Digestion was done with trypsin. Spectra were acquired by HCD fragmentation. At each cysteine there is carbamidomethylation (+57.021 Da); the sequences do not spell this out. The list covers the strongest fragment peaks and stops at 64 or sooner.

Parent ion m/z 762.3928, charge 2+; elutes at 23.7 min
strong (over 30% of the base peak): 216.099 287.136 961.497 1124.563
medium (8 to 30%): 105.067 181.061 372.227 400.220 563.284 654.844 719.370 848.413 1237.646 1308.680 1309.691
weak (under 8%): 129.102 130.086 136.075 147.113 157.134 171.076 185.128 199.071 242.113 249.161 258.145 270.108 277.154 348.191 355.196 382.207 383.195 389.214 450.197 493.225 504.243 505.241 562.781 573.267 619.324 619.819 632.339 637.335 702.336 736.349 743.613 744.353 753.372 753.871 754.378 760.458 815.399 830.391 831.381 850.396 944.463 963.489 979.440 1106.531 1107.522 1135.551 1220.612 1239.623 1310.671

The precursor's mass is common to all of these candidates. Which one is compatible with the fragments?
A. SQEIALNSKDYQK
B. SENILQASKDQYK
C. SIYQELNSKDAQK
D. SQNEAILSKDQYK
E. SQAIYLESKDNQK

E = SQAIYLESKDNQK.

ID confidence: 0.99
Peak annotations:
m/z 147.11: y1
m/z 389.21: y3
m/z 504.24: y4
m/z 632.34: y5
m/z 719.37: y6
m/z 848.41: y7
m/z 961.50: y8
m/z 1124.56: y9
m/z 562.78: y9²⁺
m/z 1237.65: y10
m/z 619.32: y10²⁺
m/z 1308.68: y11
m/z 654.84: y11²⁺
m/z 216.10: b2
m/z 287.14: b3
m/z 400.22: b4
m/z 563.28: b5
m/z 129.10: y1-H2O
m/z 130.09: y1-NH3
m/z 258.15: y2-NH3
m/z 702.34: y6-NH3
m/z 831.38: y7-NH3
m/z 944.46: y8-NH3
m/z 1220.61: y10-NH3
m/z 199.07: b2-NH3
m/z 270.11: b3-NH3
m/z 382.21: b4-H2O
m/z 383.20: b4-NH3
m/z 372.23: a4
m/z 753.87: p-NH3²⁺
m/z 157.13: int AI-CO
m/z 185.13: int AI
m/z 249.16: int IY-CO
m/z 277.15: int IY
m/z 348.19: int AIY
m/z 136.08: Y immonium
m/z 754.38: p-NH3²⁺ isotope
m/z 1309.69: y11 isotope